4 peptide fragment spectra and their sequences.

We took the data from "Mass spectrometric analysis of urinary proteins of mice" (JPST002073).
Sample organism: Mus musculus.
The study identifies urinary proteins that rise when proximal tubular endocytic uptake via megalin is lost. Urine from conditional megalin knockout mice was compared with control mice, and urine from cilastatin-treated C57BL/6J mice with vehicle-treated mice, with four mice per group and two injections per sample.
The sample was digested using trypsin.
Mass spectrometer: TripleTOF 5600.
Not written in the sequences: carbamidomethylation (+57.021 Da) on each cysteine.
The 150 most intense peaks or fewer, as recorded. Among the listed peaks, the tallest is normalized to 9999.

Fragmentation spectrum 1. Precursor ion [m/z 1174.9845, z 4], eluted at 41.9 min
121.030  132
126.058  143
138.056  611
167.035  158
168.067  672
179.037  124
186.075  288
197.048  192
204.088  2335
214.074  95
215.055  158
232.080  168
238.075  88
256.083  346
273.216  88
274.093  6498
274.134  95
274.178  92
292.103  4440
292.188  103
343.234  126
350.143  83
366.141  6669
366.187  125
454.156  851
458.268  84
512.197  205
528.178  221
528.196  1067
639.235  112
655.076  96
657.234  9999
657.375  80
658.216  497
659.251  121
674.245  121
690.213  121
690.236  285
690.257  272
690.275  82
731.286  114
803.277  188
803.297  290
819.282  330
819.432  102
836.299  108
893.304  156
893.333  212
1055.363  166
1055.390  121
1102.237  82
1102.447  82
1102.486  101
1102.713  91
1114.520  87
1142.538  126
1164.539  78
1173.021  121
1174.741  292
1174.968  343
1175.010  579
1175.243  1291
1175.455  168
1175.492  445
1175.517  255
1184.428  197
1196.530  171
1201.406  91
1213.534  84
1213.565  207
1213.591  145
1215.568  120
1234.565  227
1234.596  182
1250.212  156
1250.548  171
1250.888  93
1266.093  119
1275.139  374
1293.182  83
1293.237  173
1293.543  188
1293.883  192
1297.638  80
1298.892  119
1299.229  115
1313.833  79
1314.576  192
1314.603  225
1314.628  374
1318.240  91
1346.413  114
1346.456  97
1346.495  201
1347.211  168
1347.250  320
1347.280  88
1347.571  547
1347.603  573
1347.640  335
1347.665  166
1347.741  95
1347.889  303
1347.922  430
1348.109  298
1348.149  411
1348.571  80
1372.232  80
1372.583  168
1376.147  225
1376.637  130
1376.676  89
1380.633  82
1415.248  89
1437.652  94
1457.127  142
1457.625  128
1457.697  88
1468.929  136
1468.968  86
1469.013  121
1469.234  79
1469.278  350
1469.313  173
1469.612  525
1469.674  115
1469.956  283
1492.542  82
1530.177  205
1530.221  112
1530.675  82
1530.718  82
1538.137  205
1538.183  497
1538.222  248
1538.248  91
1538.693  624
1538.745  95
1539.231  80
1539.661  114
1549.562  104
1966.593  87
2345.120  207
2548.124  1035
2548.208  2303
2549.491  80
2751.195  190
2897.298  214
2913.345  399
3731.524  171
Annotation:
343.23  y3
819.43  b7
1142.54  b9
1213.57  b10
1314.63  b11
1196.53  b10-NH3
138.06  HexNAc fragment
168.07  HexNAc-2H2O
186.08  HexNAc-H2O
204.09  HexNAc
274.09  NeuAc-H2O
292.10  NeuAc
366.14  HexHexNAc
512.20  HexHexNAcFuc
528.20  Hex2HexNAc
657.23  HexHexNAcNeuAc
1347.64  Y1+Fuc²⁺
1376.15  Y2²⁺
1538.18  Y4²⁺
2345.12  Y0
2548.21  Y1
2897.30  Y2+Fuc
2913.35  Y3
1174.74  precursor⁴⁺
1538.69  Y4²⁺ M+1
Peptide call: FVLLMTNCYATPSSN(+2350.83)STDPVK picked at isotope +1 (90%)
Mods: an N-glycan of composition HexNAc4Hex5Fuc1NeuAc2 on N15
Monoisotopic mass: 4694.9383 Da
Measured neutral mass: 4695.909 Da (M+1 peak)

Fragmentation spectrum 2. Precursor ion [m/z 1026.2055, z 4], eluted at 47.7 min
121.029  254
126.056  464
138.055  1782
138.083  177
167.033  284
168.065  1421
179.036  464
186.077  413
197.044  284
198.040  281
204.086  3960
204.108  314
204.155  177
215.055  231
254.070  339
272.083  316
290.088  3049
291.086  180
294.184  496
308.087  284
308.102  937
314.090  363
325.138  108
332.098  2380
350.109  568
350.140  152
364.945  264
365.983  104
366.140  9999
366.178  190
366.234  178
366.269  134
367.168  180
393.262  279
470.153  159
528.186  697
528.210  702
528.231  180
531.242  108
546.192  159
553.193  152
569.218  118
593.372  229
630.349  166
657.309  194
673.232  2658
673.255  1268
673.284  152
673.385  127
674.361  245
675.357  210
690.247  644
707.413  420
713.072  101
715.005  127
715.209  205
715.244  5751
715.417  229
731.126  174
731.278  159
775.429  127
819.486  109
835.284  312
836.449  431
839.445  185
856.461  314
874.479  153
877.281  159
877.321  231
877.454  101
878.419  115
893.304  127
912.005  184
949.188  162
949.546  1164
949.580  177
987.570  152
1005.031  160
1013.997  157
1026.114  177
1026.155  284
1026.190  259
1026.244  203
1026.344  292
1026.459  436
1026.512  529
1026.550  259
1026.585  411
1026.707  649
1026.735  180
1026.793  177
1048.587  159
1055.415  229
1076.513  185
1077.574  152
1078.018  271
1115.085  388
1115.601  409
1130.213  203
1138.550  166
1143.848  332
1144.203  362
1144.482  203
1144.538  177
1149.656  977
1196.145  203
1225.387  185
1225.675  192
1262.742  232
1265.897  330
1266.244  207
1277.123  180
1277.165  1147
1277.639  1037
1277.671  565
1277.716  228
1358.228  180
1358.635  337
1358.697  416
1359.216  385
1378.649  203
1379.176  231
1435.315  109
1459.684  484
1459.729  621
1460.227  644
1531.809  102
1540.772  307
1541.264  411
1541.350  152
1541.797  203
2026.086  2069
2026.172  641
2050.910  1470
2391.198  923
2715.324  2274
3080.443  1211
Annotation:
294.18  y2
593.37  y5
707.41  y6
836.45  y7
949.55  y8
1149.66  y10
1262.74  y11
674.36  b6
874.48  b8
856.46  b8-H2O
138.06  HexNAc fragment
168.07  HexNAc-2H2O
186.08  HexNAc-H2O
204.09  HexNAc
366.14  HexHexNAc
528.19  Hex2HexNAc
912.01  Y0²⁺
1115.09  Y2²⁺
1277.12  Y4²⁺
2026.09  Y1
2391.20  Y3
2715.32  Y5
Peptide call: AFVENITVLENSLVFK carrying about 2279 Da of N-glycan of unsettled composition (90%)
Measured neutral mass: 4100.793 Da

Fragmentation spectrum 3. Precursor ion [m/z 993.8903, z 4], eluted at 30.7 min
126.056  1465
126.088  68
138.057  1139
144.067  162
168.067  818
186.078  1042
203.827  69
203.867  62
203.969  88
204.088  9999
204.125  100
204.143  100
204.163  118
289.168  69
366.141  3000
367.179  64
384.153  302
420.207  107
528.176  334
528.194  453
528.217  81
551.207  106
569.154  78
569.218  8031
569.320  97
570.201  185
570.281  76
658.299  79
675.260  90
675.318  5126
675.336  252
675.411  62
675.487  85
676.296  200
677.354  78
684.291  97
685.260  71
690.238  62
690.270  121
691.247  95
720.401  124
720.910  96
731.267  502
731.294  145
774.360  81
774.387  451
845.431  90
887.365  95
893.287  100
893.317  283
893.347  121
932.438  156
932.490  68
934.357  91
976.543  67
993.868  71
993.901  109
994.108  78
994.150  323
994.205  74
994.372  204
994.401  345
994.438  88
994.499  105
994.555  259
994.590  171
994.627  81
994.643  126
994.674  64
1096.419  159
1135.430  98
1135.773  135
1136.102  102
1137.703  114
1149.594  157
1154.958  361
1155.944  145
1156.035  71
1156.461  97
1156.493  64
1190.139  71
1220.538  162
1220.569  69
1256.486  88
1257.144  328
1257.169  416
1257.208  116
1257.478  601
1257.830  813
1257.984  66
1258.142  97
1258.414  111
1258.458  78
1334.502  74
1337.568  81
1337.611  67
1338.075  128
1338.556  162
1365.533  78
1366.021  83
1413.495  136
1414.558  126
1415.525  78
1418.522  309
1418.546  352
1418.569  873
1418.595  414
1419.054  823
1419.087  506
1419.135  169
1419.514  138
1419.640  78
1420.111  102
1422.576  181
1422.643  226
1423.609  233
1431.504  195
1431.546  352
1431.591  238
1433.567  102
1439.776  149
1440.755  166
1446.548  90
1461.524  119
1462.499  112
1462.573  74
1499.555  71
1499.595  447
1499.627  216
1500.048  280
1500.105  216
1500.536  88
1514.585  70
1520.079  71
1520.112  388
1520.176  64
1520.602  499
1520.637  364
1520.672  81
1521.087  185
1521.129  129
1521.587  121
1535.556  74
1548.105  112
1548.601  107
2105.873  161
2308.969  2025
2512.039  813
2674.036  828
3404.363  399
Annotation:
675.32  y6
774.39  y7
1220.54  y11
1431.55  b12
138.06  HexNAc fragment
144.07  HexNAc fragment
168.07  HexNAc-2H2O
186.08  HexNAc-H2O
204.09  HexNAc
366.14  HexHexNAc
528.19  Hex2HexNAc
1418.57  Y4²⁺
1499.60  Y5²⁺
2105.87  Y0
2308.97  Y1
2512.04  Y2
1500.11  Y5²⁺ M+1
Peptide call: FCYN(+1864.63)VSDCQSAVPGTMNR picked at isotope +2 (90%)
Mods: an N-glycan of composition HexNAc2Hex9 on N4
Monoisotopic mass: 3969.5106 Da
Measured neutral mass: 3971.532 Da (M+2 peak)

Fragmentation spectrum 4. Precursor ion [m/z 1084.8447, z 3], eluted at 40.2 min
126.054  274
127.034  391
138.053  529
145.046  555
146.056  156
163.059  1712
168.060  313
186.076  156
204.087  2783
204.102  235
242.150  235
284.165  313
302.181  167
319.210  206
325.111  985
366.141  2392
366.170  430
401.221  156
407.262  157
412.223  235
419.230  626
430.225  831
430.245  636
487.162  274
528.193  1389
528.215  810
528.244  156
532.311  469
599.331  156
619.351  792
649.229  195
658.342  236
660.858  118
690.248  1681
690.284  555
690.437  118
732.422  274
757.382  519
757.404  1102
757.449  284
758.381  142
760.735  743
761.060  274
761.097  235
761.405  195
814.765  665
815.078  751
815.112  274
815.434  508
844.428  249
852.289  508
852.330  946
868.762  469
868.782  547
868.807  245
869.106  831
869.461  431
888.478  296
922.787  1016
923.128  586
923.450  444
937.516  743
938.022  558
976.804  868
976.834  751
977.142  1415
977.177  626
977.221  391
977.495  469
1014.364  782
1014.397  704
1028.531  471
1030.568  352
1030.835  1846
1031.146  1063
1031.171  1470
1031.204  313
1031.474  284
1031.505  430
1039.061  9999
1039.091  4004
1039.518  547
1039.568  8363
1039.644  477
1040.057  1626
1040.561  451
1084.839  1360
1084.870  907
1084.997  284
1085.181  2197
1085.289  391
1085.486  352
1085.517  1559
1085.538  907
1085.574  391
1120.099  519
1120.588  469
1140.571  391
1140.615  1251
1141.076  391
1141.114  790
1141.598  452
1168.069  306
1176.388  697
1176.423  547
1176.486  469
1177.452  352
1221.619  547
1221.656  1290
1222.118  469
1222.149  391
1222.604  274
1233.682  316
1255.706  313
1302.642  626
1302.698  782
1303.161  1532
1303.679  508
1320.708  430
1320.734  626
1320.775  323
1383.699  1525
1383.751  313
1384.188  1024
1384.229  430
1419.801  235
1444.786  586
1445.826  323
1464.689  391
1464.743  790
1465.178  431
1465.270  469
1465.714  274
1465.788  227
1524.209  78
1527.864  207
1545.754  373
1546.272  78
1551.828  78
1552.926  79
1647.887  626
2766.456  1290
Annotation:
419.23  y5
532.31  y6
619.35  y7
732.42  y8
1444.79  y15
430.23  b4
757.38  b7
844.43  b8
1028.53  b10
284.17  b3-H2O
412.22  b4-H2O
138.05  HexNAc fragment
204.09  HexNAc
366.14  HexHexNAc
528.19  Hex2HexNAc
760.74  Y2³⁺
868.76  Y4³⁺
922.79  Y5³⁺
937.52  Y0²⁺
1039.06  Y1²⁺
1140.57  Y2²⁺
1221.62  Y3²⁺
1302.64  Y4²⁺
1084.84  precursor³⁺
758.38  b7 M+1
923.13  Y5³⁺ M+1
938.02  Y0²⁺ M+1
1039.57  Y1²⁺ M+1
1085.18  precursor³⁺ M+1
1085.52  precursor³⁺ M+2
1141.08  Y2²⁺ M+1
1222.12  Y3²⁺ M+1
Peptide call: TSLQPMVSALNISLGGTGK with an N-glycan of about 1379 Da, composition not settled (90%)
Measured neutral mass: 3251.512 Da